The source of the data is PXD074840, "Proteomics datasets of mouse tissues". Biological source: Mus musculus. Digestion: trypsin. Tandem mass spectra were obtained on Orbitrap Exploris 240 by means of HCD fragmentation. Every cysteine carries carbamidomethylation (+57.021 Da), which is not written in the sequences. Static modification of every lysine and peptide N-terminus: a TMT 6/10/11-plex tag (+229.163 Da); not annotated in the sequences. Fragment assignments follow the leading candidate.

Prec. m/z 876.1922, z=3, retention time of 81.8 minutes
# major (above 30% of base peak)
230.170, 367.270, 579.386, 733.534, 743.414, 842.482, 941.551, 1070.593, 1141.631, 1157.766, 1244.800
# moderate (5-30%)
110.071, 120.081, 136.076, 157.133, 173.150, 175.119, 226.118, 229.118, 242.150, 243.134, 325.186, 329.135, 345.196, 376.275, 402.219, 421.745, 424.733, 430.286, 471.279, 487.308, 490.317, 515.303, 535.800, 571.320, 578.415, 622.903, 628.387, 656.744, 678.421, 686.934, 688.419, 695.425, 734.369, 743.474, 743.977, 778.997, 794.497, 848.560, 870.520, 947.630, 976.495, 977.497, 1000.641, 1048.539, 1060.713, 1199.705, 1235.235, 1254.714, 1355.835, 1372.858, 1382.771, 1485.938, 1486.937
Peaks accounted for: 376.275: y(1) +K; 733.534: y(2) +K; 367.270: y(2)++; 848.560: y(3) +D; 947.630: y(4) +V; 1060.713: y(5) +L; 1157.766: y(6) +P; 579.386: y(6)++; 1244.800: y(7) +S; 622.903: y(7)++; 1372.858: y(8) +Q; 686.934: y(8)++; 1485.938: y(9) +L; 743.474: y(9)++; 778.997: y(10)++ +A; 345.196: b(1) +D; 402.219: b(2) +G; 515.303: b(3) +L; 628.387: b(4) +L; 743.414: b(5) +D; 842.482: b(6) +V; 941.551: b(7) +V; 1070.593: b(8) +E; 1141.631: b(9) +A; 1254.714: b(10) +L; 1382.771: b(11) +Q; 1355.835: y(8)-NH3; 678.421: y(8)-NH3++; 487.308: a(3); 870.520: precursor-NH3+++; 229.118: internal-LD; 242.150: internal-LQ; 230.170: intact tag; 743.977: y(9)++ isotope; 1486.937: y(9) isotope
Candidate: DGLLDVVEALQSPLVDKK
Estimated confidence: 99%
Chemical formula: C110[13C]12H207N24[15N]3O35; Precursor mass error: -0.5 ppm; Matched intensity: 73%; From protein: Acyl-coenzyme A thioesterase 2, mitochondrial (Acot2, Q9QYR9); Location: 328-345; Neutral mass: 2625.555 Da; Stretches of unproven order: none